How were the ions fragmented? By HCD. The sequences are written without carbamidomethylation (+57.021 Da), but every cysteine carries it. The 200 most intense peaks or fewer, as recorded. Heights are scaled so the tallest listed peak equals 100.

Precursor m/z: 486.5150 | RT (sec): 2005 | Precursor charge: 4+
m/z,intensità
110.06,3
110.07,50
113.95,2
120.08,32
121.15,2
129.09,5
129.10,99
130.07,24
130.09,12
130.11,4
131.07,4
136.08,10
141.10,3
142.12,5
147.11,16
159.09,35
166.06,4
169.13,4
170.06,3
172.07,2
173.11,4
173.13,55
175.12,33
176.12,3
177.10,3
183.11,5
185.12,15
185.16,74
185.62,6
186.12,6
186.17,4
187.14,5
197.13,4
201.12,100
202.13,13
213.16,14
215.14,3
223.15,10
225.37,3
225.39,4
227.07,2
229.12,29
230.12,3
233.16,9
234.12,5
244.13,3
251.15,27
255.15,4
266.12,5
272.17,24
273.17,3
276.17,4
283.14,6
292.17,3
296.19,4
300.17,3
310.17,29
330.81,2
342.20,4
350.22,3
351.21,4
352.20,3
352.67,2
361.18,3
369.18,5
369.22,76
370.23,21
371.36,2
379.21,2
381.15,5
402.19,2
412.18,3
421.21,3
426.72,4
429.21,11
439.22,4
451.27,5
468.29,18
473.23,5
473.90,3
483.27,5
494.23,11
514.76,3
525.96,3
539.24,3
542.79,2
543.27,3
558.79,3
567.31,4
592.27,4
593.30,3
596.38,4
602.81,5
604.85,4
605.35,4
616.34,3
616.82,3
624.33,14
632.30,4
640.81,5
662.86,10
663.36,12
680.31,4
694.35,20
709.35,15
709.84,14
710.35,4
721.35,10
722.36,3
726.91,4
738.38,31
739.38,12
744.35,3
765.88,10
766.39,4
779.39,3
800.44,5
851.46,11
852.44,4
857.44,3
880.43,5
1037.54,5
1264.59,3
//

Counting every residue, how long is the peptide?
Residues: 16.

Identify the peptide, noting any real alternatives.
VLTVLHQDWLNGKEYK (confident, 99%)

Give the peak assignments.
- 129.10: y1-H2O
- 185.16: a2
- 110.07: imm H
- 159.09: imm W
- 738.38: y6
- 310.17: y2
- 147.11: y1
- 709.35: y11^2
- 709.84: y11^2 M+1
- 624.33: y5
- 213.16: b2
- 739.38: y6 M+1
- 130.09: y1-NH3
- 429.21: internal NGKE
- 851.46: y7
- 494.23: internal LHQD
- 721.35: y6-NH3
- 136.08: imm Y
- 765.88: y12^2
- 451.27: internal TVLH
- 1037.54: y8
- 640.81: y10^2
- 381.15: internal HQD
- 473.23: y11^3
- 296.19: b3-H2O
- 439.22: y3
- 710.35: y11^2 M+2
- 186.17: a2 M+1
- 130.11: y1-H2O M+1
- 567.31: y4
- 632.30: y10-NH3^2
- 766.39: y12^2 M+1
- 421.21: y3-H2O
- 722.36: y6-NH3 M+1
- 857.44: y14-NH3^2
- 350.22: internal VLH
- 300.17: internal NGK
- 292.17: y2-H2O
- 361.18: y6-NH3^2
- 379.21: internal LHQ